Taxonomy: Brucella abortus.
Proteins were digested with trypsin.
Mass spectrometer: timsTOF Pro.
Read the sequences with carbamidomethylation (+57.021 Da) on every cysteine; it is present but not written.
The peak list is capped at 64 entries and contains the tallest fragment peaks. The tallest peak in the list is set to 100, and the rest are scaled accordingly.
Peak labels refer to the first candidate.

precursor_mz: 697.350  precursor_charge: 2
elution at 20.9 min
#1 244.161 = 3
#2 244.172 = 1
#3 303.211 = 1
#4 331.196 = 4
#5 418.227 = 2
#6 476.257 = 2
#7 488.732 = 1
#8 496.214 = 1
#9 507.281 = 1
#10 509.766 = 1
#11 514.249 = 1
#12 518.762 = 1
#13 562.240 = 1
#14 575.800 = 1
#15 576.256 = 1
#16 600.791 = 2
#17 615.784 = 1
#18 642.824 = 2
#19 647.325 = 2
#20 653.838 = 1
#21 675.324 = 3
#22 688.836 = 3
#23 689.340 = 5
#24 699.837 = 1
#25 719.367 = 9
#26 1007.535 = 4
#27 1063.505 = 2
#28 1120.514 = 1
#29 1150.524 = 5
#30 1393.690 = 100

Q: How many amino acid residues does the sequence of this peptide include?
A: Number of residues: 13.

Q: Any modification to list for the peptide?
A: No modification to report.

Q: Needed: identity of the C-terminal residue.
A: Lysine, written K.

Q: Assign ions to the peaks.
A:
244.161 y2
331.196 y3
418.227 y4
719.367 y7
653.838 y12(2+)
562.240 b5
675.324 b6
488.732 b9(2+)
1063.505 b10
1150.524 b11
615.784 b12-17(2+)
647.325 a6
688.836 p-17(2+)
1393.690 p
689.340 p-17(2+)+i

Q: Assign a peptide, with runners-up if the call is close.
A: SASCRIPFGSSPK
Match probability: 99%